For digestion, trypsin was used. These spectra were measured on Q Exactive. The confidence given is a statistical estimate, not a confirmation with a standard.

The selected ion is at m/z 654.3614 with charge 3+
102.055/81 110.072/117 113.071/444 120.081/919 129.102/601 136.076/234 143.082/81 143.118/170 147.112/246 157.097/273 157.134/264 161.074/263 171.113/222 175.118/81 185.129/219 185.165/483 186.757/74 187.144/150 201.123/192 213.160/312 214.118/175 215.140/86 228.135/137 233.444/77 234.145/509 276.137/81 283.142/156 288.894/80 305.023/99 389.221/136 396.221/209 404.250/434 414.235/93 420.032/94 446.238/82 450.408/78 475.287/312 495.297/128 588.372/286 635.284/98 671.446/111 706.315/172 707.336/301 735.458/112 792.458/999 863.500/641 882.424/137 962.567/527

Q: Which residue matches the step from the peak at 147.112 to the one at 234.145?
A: The match is serine (S): gap 87.033, residue mass 87.032.

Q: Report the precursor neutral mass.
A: 1960.062 Da, which is the difference m/z − 1.00728 multiplied by 3.

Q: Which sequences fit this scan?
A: LVNSVGAGDSVVAGFLAGISK (0.99)

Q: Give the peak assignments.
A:
ion	m/z
y1 +K	147.112
y2 +S	234.145
y4 +GI	404.250
y5 +A	475.287
y6 +L	588.372
y8 +GF	792.458
y9 +A	863.500
y10 +V	962.567
b2 +LV	213.160
b4 +NS	414.235
y1-H2O	129.102
b4-H2O	396.221
b5-H2O	495.297
b10-H2O	882.424
a2	185.165
internal-VA-CO	143.118
internal-VG	157.097
internal-LA-CO	157.134
internal-VA	171.113
internal-LA	185.129
internal-IS	201.123
internal-VN	214.118
internal-VGA	228.135
internal-AGFL	389.221
imm F	120.081

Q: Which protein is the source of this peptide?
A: 1-phosphofructokinase (fruK, O31714), residues 241 to 261.

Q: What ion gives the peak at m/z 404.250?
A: m/z 404.250 corresponds to y4, i.e. the last 4 residues (GISK), charge 1+.

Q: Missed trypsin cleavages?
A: No, none.